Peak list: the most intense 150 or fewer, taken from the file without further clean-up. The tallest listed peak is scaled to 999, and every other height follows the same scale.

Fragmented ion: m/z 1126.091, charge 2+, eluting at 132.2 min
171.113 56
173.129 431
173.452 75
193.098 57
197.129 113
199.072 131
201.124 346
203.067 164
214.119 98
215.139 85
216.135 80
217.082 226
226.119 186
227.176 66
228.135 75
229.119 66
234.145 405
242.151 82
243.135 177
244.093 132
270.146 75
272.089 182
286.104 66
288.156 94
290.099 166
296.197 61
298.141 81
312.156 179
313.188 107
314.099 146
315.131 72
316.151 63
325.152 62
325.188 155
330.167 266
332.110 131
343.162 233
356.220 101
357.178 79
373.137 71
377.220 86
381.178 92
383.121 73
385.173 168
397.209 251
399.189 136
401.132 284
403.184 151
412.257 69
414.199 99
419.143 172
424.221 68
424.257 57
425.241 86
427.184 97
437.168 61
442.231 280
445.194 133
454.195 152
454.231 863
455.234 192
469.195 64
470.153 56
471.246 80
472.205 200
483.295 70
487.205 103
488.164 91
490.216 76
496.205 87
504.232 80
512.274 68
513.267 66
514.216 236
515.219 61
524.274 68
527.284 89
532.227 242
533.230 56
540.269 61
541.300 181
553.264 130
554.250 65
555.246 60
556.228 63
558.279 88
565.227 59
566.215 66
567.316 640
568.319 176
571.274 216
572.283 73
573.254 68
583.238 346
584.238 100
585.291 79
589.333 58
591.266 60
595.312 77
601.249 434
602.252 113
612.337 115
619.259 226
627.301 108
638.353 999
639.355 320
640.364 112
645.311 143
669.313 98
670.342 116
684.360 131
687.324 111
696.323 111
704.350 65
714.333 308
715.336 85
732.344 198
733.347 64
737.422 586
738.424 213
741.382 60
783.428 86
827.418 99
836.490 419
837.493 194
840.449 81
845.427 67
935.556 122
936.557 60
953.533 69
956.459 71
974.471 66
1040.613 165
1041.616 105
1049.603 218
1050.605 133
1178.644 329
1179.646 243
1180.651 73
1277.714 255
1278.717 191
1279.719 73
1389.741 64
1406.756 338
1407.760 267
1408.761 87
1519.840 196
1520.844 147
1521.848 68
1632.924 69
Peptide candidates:
#1 SLSDSELLEVENVVVALGYSK, probability 0.99
PTMs: none
Formula: C99H163N23O36
Protein match: DNA integrity scanning protein DisA (disA, Q8RGW9)
Residues whose order the peaks leave open: S1-L2, S20-K21
Assigned peaks:
m/z 171.113: internal-VA
m/z 173.129: a2
m/z 199.072: internal-SE-H2O
m/z 201.124: b2
m/z 203.067: internal-SD
m/z 214.119: internal-NV
m/z 215.139: internal-EL-CO
m/z 216.135: y2-H2O
m/z 217.082: internal-SE
m/z 227.176: internal-LL
m/z 229.119: internal-EV
m/z 234.145: y2
m/z 242.151: internal-ALG
m/z 243.135: internal-EL
m/z 244.093: internal-EN
m/z 270.146: b3-H2O
m/z 272.089: internal-SDS-H2O
m/z 288.156: b3
m/z 290.099: internal-SDS
m/z 298.141: internal-LSD-H2O
m/z 312.156: internal-SEL-H2O
m/z 313.188: internal-NVV
m/z 314.099: internal-DSE-H2O
m/z 316.151: internal-LSD
m/z 325.152: internal-VEN-H2O
m/z 330.167: internal-SEL
m/z 332.110: internal-DSE
m/z 343.162: internal-VEN
m/z 356.220: internal-ELL
m/z 385.173: b4-H2O
m/z 397.209: y3
m/z 403.184: b4
m/z 412.257: internal-NVVV
m/z 419.143: internal-SDSE
m/z 442.231: internal-VENV
m/z 445.194: internal-DSEL
m/z 454.231: y4
m/z 455.234: y4 iso1
m/z 471.246: internal-LEVE
m/z 472.205: b5-H2O
m/z 490.216: b5
m/z 567.316: y5
m/z 568.319: y5 iso1
m/z 591.266: a6
m/z 601.249: b6-H2O
m/z 602.252: b6-H2O iso1
m/z 619.259: b6
m/z 638.353: y6
m/z 639.355: y6 iso1
m/z 640.364: y6 iso2
m/z 704.350: a7
m/z 714.333: b7-H2O
m/z 715.336: b7-H2O iso1
m/z 732.344: b7
m/z 733.347: b7 iso1
m/z 737.422: y7
m/z 738.424: y7 iso1
m/z 827.418: b8-H2O
m/z 836.490: y8
m/z 837.493: y8 iso1
m/z 845.427: b8
m/z 935.556: y9
m/z 936.557: y9 iso1
m/z 956.459: b9-H2O
m/z 974.471: b9
m/z 1049.603: y10
m/z 1050.605: y10 iso1
m/z 1178.644: y11
m/z 1179.646: y11 iso1
m/z 1180.651: y11 iso2
m/z 1277.714: y12
m/z 1278.717: y12 iso1
m/z 1279.719: y12 iso2
m/z 1389.741: y13-NH3
m/z 1406.756: y13
m/z 1407.760: y13 iso1
m/z 1408.761: y13 iso2
m/z 1519.840: y14
m/z 1520.844: y14 iso1
m/z 1521.848: y14 iso2
m/z 1632.924: y15

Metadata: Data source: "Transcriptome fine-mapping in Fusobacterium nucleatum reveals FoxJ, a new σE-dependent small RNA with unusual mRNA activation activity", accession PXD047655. Species: Fusobacterium nucleatum subsp. nucleatum ATCC 23726. Conditions of this sample: strain: ATCC 23726; material: cells; genome: NZ_CP028109.1. Enzyme: trypsin. The instrument in this experiment was Orbitrap Fusion; ions were fragmented by HCD.